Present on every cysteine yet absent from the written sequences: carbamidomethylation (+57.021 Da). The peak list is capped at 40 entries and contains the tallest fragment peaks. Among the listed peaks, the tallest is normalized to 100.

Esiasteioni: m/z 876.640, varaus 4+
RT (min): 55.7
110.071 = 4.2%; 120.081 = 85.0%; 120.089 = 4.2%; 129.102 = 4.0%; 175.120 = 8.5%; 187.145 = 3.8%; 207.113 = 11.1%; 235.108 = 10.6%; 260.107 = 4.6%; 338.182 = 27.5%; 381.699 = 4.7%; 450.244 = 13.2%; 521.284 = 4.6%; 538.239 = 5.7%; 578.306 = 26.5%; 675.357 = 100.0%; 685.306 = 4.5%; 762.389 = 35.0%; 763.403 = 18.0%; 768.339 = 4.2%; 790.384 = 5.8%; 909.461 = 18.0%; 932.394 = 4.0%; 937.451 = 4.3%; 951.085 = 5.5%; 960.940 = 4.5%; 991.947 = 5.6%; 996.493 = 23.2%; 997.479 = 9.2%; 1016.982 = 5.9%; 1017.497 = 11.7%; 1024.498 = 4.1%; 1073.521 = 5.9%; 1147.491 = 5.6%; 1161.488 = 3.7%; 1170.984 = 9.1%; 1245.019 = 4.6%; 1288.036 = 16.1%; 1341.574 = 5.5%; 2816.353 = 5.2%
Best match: [+43.0058]-HSGPFFTFSSSFPGHSDFSSSSFSFSPGAGAFR
Certainty: 90%
Not ruled out: n/a
Elemental formula: C161H211N41O49
Bonds covered: 8 of 32
Protein match: DnaJ homolog subfamily B member 2 (DNAJB2, P25686)
Protein's organism: Homo sapiens
Measured neutral mass: 3502.531 Da
Peak identities:
m/z 110.071: immonium H
m/z 120.081: immonium F
m/z 175.120: y(1)
m/z 207.113: int(FS-CO)
m/z 235.108: int(FS)
m/z 338.182: y(7)^2
m/z 381.699: y(8)^2
m/z 450.244: y(4)
m/z 521.284: y(5)
m/z 578.306: y(6)
m/z 675.357: y(7)
m/z 762.389: y(8)
m/z 909.461: y(9)
m/z 996.493: y(10)

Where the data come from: The sample was taken from Homo sapiens. The digesting enzyme was trypsin. Ions fragmented via HCD.